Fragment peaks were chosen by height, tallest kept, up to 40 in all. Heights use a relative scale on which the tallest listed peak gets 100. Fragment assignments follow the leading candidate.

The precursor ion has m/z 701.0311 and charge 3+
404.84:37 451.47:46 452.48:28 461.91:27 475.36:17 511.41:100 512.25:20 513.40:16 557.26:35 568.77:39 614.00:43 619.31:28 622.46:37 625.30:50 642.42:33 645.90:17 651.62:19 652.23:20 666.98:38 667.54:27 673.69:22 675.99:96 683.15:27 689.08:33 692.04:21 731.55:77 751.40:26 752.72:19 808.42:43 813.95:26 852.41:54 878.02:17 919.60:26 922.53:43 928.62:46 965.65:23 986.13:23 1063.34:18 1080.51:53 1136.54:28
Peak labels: 475.36: y4+, 622.46: y5+, 751.40: y6+, 852.41: y7+, 1080.51: y9+, 808.42: b5+, 922.53: b6+, 461.91: b6++, 1136.54: b8+, 568.77: b8++, 625.30: b9++, 675.99: b10++, 813.95: b12++, 878.02: b13++, 928.62: b14++, 666.98: b10-H2O++, 731.55: b11-H2O++, 919.60: b14-H2O++
Hits:
- [TMTpro]-FDGALNVDLTEFQTNL [0.99]
PTMs: a TMTpro tag on the N-terminus | Molecular formula: C88[13C]7H146N20[15N]2O31 | Monoisotopic mass: 2100.0700 Da | Mass error: +0.7 ppm | Explained intensity: 53% | Backbone bonds with an ion: 10 of 15 | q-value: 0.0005

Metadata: Sample origin: Mus musculus. Sample details: material: retina; mixed conditions: nine mouse strains at 4, 12 and 18 months, both sexes, plus pooled carrier channel. Protease: trypsin. Acquisition: CID on Orbitrap Eclipse. Fragment tolerance: 0.5 m/z.